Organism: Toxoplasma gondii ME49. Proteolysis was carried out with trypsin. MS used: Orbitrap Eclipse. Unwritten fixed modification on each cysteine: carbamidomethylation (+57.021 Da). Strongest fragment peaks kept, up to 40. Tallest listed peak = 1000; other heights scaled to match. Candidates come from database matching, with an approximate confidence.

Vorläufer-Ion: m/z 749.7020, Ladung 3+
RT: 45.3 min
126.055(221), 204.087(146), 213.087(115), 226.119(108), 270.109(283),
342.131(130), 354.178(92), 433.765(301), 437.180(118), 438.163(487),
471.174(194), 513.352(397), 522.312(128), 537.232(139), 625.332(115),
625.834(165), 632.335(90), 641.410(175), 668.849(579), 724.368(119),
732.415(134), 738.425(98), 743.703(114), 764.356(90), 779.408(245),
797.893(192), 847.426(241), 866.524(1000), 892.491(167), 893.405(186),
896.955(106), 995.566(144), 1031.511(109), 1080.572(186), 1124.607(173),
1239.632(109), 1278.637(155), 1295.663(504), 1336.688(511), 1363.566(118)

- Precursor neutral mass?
  The expression (m/z − 1.00728) × 3 evaluates to 2246.084 Da.

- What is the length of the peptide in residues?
  Residue count: 20.

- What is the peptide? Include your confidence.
  #1 QGPGDVVEEPDEEPQQPLRK (confidence 0.99)

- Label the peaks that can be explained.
  213.087 is int PD, 226.119 is int PQ, 270.109 is int PGD, 342.131 is int EPD, 354.178 is int PQQ, 433.765 is y(7)²⁺, 437.180 is b(5)-H2O, 438.163 is b(5)-NH3, 471.174 is int EEPD, 513.352 is y(4), 537.232 is b(6)-NH3, 641.410 is y(5), 668.849 is y(11)²⁺, 724.368 is y(12)-H2O²⁺, 743.703 is prec-H2O³⁺, 764.356 is b(8)-H2O, 797.893 is y(13)²⁺, 847.426 is y(14)²⁺, 866.524 is y(7), 893.405 is b(9)-H2O, 896.955 is y(15)²⁺, 995.566 is y(8), 1031.511 is y(18)²⁺, 1124.607 is y(9), 1239.632 is y(10), 1336.688 is y(11), 1363.566 is b(13)-H2O

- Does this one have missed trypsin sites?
  missed=1; after R19.

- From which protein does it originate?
  WD domain, G-beta repeat-containing protein (TGME49_315140, A0A125YYT5), residues 1270 to 1289.

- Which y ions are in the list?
  y4, y5, y7, y8, y9, y10, y11, y13, y14, y15 and y18.

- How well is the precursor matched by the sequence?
  Theoretical m/z 749.7011; mass error +1.2 ppm.